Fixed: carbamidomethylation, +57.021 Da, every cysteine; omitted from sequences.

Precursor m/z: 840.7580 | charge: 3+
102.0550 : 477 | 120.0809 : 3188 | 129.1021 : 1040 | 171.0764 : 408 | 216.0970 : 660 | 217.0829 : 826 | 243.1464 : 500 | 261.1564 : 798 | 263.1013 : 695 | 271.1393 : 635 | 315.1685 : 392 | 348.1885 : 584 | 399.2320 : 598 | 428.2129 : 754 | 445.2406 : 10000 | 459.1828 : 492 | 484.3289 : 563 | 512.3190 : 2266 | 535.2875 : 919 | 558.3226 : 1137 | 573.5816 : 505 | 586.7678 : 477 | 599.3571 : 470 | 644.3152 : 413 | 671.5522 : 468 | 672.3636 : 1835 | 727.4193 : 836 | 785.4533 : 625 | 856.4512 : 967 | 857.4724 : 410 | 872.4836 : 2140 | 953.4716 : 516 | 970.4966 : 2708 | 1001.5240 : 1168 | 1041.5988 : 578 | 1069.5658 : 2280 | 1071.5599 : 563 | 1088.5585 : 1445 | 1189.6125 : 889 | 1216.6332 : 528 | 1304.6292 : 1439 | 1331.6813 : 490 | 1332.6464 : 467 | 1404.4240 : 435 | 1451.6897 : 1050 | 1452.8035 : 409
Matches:
- KNGVISQENVFDTSESLNLPSNK (prob. 99%)
Formula: C107H174N30O40
Calculated monoisotopic mass: 2519.2504 Da
Precursor error: +0.7 ppm
Matched intensity: 90%
Bonds covered: 19 of 22
Species: Plasmodium falciparum
What each peak is:
445.2406: y4
120.0809: immonium F
970.4966: b9
1069.5658: b10
512.3190: b5
872.4836: y8
672.3636: y6
1088.5585: y10
1304.6292: y12
1001.5240: y9
558.3226: y5
1451.6897: y13
129.1021: y1-H2O
856.4512: b8
535.2875: b10^2+
1189.6125: y11
727.4193: b7
217.0829: internal-DT
261.1564: y2
428.2129: y4-NH3
263.1013: internal-FD
216.0970: internal-SQ
271.1393: internal-NGV
785.4533: y7
399.2320: b4
348.1885: y3
1216.6332: b11
953.4716: b9-NH3
243.1464: b2
459.1828: internal-SQEN
1331.6813: b12
102.0550: immonium E
599.3571: b6
644.3152: y12-NH3^2+
315.1685: internal-SLN

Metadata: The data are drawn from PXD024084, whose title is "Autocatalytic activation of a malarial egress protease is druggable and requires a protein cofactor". Sampled organism(s): Plasmodium falciparum 3D7. The study examines how the malaria parasite egress protease SERA6 is activated at egress. Internally HA-tagged SERA6 (SERA6-mTAP) was immunoprecipitated from schizonts sampled over the course of egress. Coomassie-stained gel bands were analysed by peptide mapping to define the processed SERA6 species and co-purifying proteins. Schizont lysates were immunoprecipitated with anti-HA magnetic beads, separated by SDS-PAGE, and Coomassie bands were excised and digested in-gel with trypsin. Nano-LC on a C18 EasySpray column, DDA on an Orbitrap Fusion Lumos. The sample: material: schizonts (in human erythrocytes); extract: anti-HA immunoprecipitate, SDS-PAGE gel band; fraction: gel band B. enzyme=trypsin. For these measurements the instrument was Orbitrap Fusion Lumos and fragmentation was done by HCD.